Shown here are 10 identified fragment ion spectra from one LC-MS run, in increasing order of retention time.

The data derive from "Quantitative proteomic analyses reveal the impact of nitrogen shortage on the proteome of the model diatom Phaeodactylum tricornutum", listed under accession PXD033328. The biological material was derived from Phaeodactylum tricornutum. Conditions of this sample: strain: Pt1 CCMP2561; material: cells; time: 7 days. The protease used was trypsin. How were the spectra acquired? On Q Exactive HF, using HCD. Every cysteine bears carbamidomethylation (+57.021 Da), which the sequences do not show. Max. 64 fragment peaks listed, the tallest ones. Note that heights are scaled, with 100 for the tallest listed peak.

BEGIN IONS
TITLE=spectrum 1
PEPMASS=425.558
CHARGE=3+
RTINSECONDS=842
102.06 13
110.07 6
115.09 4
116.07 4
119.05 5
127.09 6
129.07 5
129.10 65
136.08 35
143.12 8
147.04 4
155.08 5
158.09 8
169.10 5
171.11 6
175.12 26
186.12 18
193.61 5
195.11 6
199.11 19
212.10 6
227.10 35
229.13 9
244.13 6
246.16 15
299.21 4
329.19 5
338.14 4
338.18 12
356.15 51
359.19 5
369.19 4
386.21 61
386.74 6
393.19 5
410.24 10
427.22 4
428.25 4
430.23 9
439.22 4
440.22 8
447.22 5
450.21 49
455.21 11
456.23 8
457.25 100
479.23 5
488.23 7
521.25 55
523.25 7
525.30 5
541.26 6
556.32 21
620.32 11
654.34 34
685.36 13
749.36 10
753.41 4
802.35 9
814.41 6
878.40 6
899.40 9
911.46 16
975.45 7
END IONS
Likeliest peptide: LGKPEEVAGM(ox)AR with an M+1 precursor, probability 0.99
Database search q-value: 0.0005
Peak assignments: imm E 102.06, a2+ 143.12, y1-NH3+ 158.09, b2+ 171.11, y1+ 175.12, y2-NH3+ 229.13, y2+ 246.16, b3+ 299.21, y3-CH4SO+ 329.19, int(PEE-H2O) 338.14, int(PEE) 356.15, y4-CH4SO+ 386.21, y3+ 393.19, y4+ 450.21, int(PEEV) 455.21, y9-CH4SO++ 456.23, y5-CH4SO+ 457.25, y9-H2O++ 479.23, y9++ 488.23, y5+ 521.25, b5+ 525.30, y6-CH4SO+ 556.32, y6+ 620.32, b6+ 654.34, y7-CH4SO+ 685.36, y7+ 749.36, b7+ 753.41, y8-CH4SO+ 814.41, y8+ 878.40, y9-CH4SO+ 911.46, y9+ 975.45

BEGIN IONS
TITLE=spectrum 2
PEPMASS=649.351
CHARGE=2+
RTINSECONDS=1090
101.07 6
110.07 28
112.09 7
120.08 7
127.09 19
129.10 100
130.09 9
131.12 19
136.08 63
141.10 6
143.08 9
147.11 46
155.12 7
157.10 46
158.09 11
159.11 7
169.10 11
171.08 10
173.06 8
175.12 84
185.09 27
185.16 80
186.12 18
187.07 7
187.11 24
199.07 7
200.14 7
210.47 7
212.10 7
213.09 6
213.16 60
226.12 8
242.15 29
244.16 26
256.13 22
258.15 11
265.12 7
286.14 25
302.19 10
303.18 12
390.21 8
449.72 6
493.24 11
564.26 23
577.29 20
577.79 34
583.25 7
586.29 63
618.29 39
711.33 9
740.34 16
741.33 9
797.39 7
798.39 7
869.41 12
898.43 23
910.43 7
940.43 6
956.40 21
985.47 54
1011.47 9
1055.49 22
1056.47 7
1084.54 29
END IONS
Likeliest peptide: VLVSTQEHIDR with an M+1 precursor, probability 0.99
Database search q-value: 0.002
Peak assignments: imm Q 101.07, imm H 110.07, imm R-NH3 112.09, y1-NH3+ 158.09, y1+ 175.12, a2+ 185.16, b2+ 213.16, y7++ 449.72, y8++ 493.24, y6+ 797.39, y6+ 13C 798.39, y7+ 898.43, y8+ 985.47, y9+ 1084.54

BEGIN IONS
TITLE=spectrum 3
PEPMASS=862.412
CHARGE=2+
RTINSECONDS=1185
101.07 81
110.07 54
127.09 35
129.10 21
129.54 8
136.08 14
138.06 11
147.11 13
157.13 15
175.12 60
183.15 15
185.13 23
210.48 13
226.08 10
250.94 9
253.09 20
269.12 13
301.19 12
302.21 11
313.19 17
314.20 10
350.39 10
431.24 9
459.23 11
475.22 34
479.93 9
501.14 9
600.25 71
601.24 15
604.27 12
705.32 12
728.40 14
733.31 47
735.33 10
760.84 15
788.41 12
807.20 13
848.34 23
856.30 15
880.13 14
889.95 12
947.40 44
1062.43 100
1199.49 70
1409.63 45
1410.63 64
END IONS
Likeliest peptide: LAQPIHDVDEEGNER with an M+2 precursor, probability 0.99
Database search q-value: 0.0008
Peak assignments: imm Q 101.07, imm H 110.07, a2+ 157.13, y1+ 175.12, b2+ 185.13, int(HD) 253.09, b3+ 313.19, y4+ 475.22, y10++ 600.25, y5+ 604.27, y12++ 705.32, y6+ 733.31, y13-NH3++ 760.84, y7+ 848.34, y8+ 947.40, y9+ 1062.43, y10+ 1199.49, y12+ 1409.63, y12+ 13C 1410.63

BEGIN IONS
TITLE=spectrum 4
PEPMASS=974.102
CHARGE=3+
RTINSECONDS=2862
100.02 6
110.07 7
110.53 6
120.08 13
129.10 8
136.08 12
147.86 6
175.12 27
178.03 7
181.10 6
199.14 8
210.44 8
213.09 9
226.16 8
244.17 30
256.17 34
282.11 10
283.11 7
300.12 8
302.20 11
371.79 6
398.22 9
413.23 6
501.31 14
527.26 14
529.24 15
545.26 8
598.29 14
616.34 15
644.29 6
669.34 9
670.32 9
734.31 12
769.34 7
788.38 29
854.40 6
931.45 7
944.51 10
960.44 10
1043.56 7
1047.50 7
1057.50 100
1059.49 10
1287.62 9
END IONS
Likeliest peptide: FIHEAAGTSDGNSPDSFQPGDGDDLVNR with an M+2 precursor, probability 0.85
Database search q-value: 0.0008
Peak assignments: imm H 110.07, imm F 120.08, y1+ 175.12, int(PD) 213.09, int(SPD-H2O) 282.11, int(SPD) 300.12, b3+ 398.22, y4+ 501.31, b4+ 527.26, y10++ 529.24, b5+ 598.29, y5+ 616.34, b13++ 644.29, b6+ 669.34, y7+ 788.38, y9+ 960.44, y10+ 1057.50

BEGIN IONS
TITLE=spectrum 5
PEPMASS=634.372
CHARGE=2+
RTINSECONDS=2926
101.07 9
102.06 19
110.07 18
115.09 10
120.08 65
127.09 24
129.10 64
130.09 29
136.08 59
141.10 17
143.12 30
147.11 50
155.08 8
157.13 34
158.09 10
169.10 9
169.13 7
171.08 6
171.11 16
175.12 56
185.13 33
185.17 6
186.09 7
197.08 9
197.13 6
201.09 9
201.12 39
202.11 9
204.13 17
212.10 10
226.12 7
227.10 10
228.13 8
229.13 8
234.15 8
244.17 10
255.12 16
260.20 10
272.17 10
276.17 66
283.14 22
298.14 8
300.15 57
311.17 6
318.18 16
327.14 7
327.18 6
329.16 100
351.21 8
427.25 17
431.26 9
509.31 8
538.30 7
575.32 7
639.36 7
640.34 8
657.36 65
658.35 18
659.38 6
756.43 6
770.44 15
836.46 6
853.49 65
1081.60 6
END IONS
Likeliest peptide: AIDIPPQAAITR with an M+2 precursor, probability 0.90
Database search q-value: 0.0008
Peak assignments: imm Q 101.07, a2+ 157.13, y1-NH3+ 158.09, y1+ 175.12, b2+ 185.13, y2+ 276.17, b3+ 300.15, y8++ 427.25, y6+ 659.38, y7+ 756.43, y8-NH3+ 836.46, y8+ 853.49, y10+ 1081.60

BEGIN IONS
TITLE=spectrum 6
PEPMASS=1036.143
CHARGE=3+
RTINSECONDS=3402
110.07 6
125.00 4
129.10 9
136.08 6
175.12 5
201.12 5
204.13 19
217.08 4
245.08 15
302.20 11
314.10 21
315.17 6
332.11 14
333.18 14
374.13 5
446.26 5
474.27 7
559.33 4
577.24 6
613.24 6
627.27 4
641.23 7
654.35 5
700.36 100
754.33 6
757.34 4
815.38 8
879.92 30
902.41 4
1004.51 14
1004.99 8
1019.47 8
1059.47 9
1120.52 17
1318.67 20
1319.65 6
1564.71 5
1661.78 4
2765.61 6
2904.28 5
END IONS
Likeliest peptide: DESLSQAM(ox)KPENPPSGGGSVTGFDPEGLER with an M+2 precursor, probability 0.85 / DESLSQAM(ox)KPEN(deam)PPSGGGSVTGFDPEGLER with an M+1 precursor, probability 0.05
A deamidated peptide is hard to tell from a heavier isotope of the unmodified one.
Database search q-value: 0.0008
Peak assignments for the first candidate: y1+ 175.12, int(SL) 201.12, a2+ 217.08, b2+ 245.08, b3-H2O+ 314.10, b3+ 332.11, y4+ 474.27, y6+ 700.36, y7+ 815.38, y18++ 879.92, y9+ 1019.47, y10+ 1120.52, y16+ 1564.71, y17+ 1661.78

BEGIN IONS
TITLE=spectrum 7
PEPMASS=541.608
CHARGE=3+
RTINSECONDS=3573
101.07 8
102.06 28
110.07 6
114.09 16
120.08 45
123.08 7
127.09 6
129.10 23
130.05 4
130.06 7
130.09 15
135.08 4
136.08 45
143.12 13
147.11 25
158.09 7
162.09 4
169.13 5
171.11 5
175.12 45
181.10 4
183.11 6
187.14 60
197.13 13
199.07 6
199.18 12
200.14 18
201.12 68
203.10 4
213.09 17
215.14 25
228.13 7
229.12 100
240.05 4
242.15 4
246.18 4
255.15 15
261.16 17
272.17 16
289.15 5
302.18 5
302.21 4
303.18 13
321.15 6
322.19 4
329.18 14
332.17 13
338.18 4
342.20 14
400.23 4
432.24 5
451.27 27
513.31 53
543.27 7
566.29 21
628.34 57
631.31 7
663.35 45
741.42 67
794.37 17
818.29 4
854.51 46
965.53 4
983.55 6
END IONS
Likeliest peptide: TINLSEATEPDIYR with an M+1 precursor, probability 0.99
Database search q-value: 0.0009
Peak assignments: imm E 102.06, imm Y 136.08, y1-NH3+ 158.09, y1+ 175.12, a2+ 187.14, b2-H2O+ 197.13, b2+ 215.14, y2-NH3+ 321.15, b3+ 329.18, y5++ 332.17, y2+ 338.18, y3+ 451.27, y4+ 566.29, y5+ 663.35

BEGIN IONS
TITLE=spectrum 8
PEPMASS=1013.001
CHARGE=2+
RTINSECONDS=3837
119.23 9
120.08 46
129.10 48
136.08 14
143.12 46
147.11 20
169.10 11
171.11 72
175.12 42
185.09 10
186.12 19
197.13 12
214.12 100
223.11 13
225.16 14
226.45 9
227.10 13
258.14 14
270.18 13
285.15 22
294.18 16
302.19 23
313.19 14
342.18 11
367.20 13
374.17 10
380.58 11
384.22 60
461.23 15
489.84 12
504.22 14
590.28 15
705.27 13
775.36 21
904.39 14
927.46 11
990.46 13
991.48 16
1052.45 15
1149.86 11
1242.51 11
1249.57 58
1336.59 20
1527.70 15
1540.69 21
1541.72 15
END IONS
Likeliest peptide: AVVNVGFSPTFEGQENAEK with an M+2 precursor, probability 0.99
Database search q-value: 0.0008
Peak assignments: imm F 120.08, y1-H2O+ 129.10, a2+ 143.12, y1+ 147.11, b2+ 171.11, int(SP) 185.09, int(VN-CO) 186.12, int(VN) 214.12, y2-H2O+ 258.14, b3+ 270.18, int(VVN) 313.19, b4-NH3+ 367.20, b4+ 384.22, y4+ 461.23, y5+ 590.28, y7+ 775.36, y8+ 904.39, y11+ 1249.57, y12+ 1336.59, y14+ 1540.69

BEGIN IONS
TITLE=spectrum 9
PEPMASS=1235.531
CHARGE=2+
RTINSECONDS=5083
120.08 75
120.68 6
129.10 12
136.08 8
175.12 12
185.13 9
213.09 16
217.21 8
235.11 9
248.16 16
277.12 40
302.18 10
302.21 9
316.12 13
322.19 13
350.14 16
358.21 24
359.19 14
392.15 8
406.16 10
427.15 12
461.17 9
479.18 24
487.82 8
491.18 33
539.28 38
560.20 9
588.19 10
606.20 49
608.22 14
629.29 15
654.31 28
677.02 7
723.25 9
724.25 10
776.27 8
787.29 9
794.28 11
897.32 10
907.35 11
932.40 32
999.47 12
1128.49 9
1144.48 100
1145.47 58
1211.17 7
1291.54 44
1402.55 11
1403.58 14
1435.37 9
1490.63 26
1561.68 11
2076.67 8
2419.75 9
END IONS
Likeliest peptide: SDFEEDALAAQFPDYDDYQTK with an M+2 precursor, probability 0.99
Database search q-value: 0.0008
Peak assignments: imm F 120.08, y1-H2O+ 129.10, imm Y 136.08, int(AL) 185.13, int(PD) 213.09, y2+ 248.16, int(FE) 277.12, int(EDA) 316.12, b3+ 350.14, y3-H2O+ 358.21, y3-NH3+ 359.19, int(DFE) 392.15, int(FEE) 406.16, b4-H2O+ 461.17, b4+ 479.18, int(PDYD) 491.18, y4+ 539.28, int(PDYDD) 606.20, b5+ 608.22, y5+ 654.31, b6+ 723.25, b6+ 13C 724.25, b7-H2O+ 776.27, b7+ 794.28, y7+ 932.40, y9+ 1144.48, y10+ 1291.54, y11-NH3+ 1402.55, y12+ 1490.63, y13+ 1561.68

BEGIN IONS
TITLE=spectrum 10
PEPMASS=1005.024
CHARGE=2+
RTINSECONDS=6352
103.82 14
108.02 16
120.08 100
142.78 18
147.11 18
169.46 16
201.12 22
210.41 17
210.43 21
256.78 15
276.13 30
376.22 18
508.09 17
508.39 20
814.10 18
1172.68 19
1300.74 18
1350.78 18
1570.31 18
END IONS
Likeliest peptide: AGFVM(ox)GEGAGVVVLESLASAK with an M+1 precursor, probability 0.90
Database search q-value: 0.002
Peak assignments: imm F 120.08, y1+ 147.11, y2-NH3+ 201.12, b3+ 276.13, y4+ 376.22, y12+ 1172.68, y14+ 1300.74